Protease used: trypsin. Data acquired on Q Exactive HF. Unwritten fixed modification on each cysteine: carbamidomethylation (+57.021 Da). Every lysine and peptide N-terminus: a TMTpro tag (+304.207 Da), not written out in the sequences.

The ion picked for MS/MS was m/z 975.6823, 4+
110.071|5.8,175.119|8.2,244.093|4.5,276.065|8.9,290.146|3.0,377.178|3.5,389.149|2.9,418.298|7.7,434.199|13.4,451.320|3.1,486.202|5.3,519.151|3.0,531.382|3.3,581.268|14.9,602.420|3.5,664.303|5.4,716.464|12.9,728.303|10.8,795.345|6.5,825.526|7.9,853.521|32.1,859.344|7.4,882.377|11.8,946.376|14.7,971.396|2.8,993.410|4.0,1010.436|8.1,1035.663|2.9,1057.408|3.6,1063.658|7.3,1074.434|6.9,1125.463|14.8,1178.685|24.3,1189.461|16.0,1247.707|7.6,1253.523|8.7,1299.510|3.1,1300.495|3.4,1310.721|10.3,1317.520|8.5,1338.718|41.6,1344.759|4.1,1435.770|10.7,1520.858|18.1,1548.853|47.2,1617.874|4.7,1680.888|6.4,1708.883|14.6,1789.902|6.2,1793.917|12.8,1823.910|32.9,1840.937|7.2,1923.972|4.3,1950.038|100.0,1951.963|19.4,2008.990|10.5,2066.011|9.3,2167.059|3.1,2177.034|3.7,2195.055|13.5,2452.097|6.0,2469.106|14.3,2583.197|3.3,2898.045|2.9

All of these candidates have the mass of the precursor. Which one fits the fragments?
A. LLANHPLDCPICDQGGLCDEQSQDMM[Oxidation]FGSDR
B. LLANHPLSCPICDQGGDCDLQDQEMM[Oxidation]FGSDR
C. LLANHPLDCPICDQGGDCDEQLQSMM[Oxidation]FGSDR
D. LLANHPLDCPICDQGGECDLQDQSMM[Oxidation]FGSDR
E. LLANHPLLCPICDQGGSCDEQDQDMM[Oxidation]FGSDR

Option: D; peptide: LLANHPLDCPICDQGGECDLQDQSMM[Oxidation]FGSDR.

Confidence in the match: 95%
Assignments: 175.119 is y(1) | 290.146 is y(2) | 377.178 is y(3) | 434.199 is y(4) | 581.268 is y(5) | 728.303 is y(6) | 859.344 is y(7) | 946.376 is y(8) | 1074.434 is y(9) | 1189.461 is y(10) | 1317.520 is y(11) | 418.298 is b(1) | 531.382 is b(2) | 602.420 is b(3) | 716.464 is b(4) | 853.521 is b(5) | 1063.658 is b(7) | 1178.685 is b(8) | 1338.718 is b(9) | 1435.770 is b(10) | 1548.853 is b(11) | 1708.883 is b(12) | 1823.910 is b(13) | 1951.963 is b(14) | 2008.990 is b(15) | 2066.011 is b(16) | 2195.055 is b(17) | 2583.197 is b(20) | 664.303 is y(6)-CH4SO | 795.345 is y(7)-CH4SO | 882.377 is y(8)-CH4SO | 1010.436 is y(9)-CH4SO | 1057.408 is y(9)-NH3 | 1125.463 is y(10)-CH4SO | 1253.523 is y(11)-CH4SO | 1299.510 is y(11)-H2O | 1300.495 is y(11)-NH3 | 2177.034 is b(17)-H2O | 2452.097 is b(19)-H2O | 825.526 is a(5) | 1035.663 is a(7) | 1310.721 is a(9) | 1520.858 is a(11) | 1680.888 is a(12) | 1923.972 is a(14) | 2167.059 is a(17) | 244.093 is int DQ | 276.065 is int DC | 389.149 is int LDC | 486.202 is int PLDC | 110.071 is imm. H